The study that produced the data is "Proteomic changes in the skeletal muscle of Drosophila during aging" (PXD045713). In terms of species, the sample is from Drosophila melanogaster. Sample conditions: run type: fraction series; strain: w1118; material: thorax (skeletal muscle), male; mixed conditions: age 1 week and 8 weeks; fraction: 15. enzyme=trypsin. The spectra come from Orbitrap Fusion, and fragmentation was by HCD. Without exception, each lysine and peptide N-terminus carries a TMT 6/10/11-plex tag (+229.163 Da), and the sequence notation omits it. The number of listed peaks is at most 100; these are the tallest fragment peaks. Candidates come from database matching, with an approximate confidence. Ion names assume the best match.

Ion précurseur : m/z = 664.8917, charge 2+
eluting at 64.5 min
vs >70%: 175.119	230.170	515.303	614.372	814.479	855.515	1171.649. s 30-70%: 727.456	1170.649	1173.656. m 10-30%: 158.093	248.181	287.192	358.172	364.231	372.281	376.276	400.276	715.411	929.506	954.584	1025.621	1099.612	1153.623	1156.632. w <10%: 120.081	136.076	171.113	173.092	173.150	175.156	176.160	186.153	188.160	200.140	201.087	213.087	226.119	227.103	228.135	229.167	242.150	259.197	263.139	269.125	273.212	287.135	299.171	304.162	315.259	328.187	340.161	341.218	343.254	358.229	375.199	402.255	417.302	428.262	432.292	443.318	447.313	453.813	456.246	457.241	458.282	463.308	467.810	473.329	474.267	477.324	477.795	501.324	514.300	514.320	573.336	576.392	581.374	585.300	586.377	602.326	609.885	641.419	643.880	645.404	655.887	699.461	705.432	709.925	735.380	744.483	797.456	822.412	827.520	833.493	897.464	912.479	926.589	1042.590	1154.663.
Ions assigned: 158.093: y1-NH3 | 171.113: internal VA | 173.092: internal AE-CO | 175.119: y1 | 200.140: internal QV-CO | 201.087: internal AE | 228.135: internal QV | 230.170: tag ion | 242.150: internal IQ | 259.197: a1 | 287.135: y2-NH3 | 287.192: b1 | 299.171: internal QVA | 304.162: y2 | 328.187: internal IDV | 341.218: internal VIQ | 358.172: y3-NH3 | 372.281: a2 | 375.199: y3 | 400.276: b2 | 456.246: internal DVIQ | 457.241: y4-NH3 | 474.267: y4 | 515.303: b3 | 585.300: y5-NH3 | 586.377: a4 | 602.326: y5 | 614.372: b4 | 655.887: precursor-H2O^2 | 699.461: a5 | 715.411: y6 | 727.456: b5 | 797.456: y7-NH3 | 814.479: y7 | 827.520: a6 | 855.515: b6 | 912.479: y8-NH3 | 926.589: a7 | 929.506: y8 | 954.584: b7 | 1025.621: b8 | 1042.590: y9 | 1154.663: b9
Ranked matches: {"GIDVIQVAER": "almost certain"}
Chemical formula: C55[13C]4H102N15[15N]O18 | Precursor mass error: +1.9 ppm | Intensity explained: 65% | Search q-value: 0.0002 | Residues the ladder does not order: none